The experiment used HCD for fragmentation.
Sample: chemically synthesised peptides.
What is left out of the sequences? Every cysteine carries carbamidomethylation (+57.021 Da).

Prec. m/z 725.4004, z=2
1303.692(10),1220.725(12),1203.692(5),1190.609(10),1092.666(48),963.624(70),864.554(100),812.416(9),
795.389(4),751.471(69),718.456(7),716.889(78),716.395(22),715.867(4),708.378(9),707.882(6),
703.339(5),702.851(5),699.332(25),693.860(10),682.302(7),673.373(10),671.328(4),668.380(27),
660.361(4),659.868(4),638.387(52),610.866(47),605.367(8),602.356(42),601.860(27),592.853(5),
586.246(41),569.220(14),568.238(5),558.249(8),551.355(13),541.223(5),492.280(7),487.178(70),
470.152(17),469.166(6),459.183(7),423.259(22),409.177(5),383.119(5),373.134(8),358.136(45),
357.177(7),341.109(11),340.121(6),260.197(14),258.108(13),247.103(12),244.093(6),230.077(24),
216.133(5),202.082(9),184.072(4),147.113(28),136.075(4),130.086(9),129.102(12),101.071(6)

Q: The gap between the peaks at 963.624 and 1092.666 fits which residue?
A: The gap equals 129.042 and corresponds to glutamate (E), which has a residue mass of 129.043.

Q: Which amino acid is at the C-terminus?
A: Lysine, K.

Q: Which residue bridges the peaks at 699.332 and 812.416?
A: The separation is 113.084, consistent with leucine or isoleucine (L/I) at residue mass 113.084.

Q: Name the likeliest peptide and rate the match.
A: NDQEVIISKYLK
Match confidence: 99%
Not ruled out: nothing close

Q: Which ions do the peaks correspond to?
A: 147.113 (y1 +K), 260.197 (y2 +L), 423.259 (y3 +Y), 551.355 (y4 +K), 638.387 (y5 +S), 751.471 (y6 +I), 864.554 (y7 +I), 963.624 (y8 +V), 1092.666 (y9 +E), 1220.725 (y10 +Q), 610.866 (y10++), 668.380 (y11++ +D), 230.077 (b2 +ND), 358.136 (b3 +Q), 487.178 (b4 +E), 586.246 (b5 +V), 699.332 (b6 +I), 812.416 (b7 +I), 1190.609 (b10 +SKY), 1303.692 (b11 +L), 129.102 (y1-H2O), 130.086 (y1-NH3), 1203.692 (y10-NH3), 601.860 (y10-H2O++), 602.356 (y10-NH3++), 659.868 (y11-NH3++), 340.121 (b3-H2O), 341.109 (b3-NH3), 469.166 (b4-H2O), 470.152 (b4-NH3), 568.238 (b5-H2O), 569.220 (b5-NH3), 682.302 (b6-NH3), 795.389 (b7-NH3), 202.082 (a2), 459.183 (a4), 558.249 (a5), 716.395 (p-H2O++), 716.889 (p-NH3++), 216.133 (int. SK), 244.093 (int. DQ), 258.108 (int. QE), 357.177 (int. QEV), 373.134 (int. DQE), 492.280 (int. ISKY), 101.071 (imm Q), 136.075 (imm Y)

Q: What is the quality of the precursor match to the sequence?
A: The computed m/z is 725.4010; the error is therefore -0.9 ppm.